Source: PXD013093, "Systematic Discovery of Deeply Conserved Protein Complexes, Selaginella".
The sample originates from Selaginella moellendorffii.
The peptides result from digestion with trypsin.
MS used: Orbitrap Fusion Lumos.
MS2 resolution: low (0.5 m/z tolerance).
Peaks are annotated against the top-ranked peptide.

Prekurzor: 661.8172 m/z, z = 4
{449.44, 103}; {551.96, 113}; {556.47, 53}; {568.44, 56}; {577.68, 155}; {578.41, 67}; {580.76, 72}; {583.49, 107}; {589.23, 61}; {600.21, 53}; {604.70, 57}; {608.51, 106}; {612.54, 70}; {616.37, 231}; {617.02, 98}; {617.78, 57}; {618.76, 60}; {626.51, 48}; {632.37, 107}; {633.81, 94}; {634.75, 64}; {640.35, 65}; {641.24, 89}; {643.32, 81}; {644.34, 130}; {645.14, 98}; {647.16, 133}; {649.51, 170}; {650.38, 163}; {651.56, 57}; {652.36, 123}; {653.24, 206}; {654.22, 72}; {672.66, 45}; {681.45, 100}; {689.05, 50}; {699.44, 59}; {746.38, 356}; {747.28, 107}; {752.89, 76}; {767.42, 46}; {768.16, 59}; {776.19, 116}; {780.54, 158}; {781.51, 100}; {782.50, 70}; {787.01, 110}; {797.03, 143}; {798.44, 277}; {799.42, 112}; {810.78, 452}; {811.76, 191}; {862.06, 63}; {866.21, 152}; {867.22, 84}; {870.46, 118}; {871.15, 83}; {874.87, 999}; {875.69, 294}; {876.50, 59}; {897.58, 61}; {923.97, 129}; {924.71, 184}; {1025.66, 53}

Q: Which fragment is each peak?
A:
- y9++, 551.96
- y10++ +I, 608.51
- y13++ +EFQ, 810.78
- y14++ +Q, 874.87
- y15++ +V, 923.97
- b7, 699.44
- b8 +V, 798.44
- b9 +V, 897.58
- b10 +Q, 1025.66
- y5-H2O, 632.37
- b8 iso1, 799.42

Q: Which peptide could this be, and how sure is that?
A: NPDDGLSVVQEFQIGTM[Oxidation]FTHHQK (near certain)

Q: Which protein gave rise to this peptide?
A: Phospholipase D (SELMODRAFT_186850, D8TAE8), residues 305 to 327; the same sequence is also encoded elsewhere (other genes: 1).

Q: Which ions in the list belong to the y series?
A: y9, y10, y13, y14 and y15.

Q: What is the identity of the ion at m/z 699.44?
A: That peak, m/z 699.44, is b7: the first 7 residues (NPDDGLS), charge 1+.

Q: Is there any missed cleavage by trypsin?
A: No, none.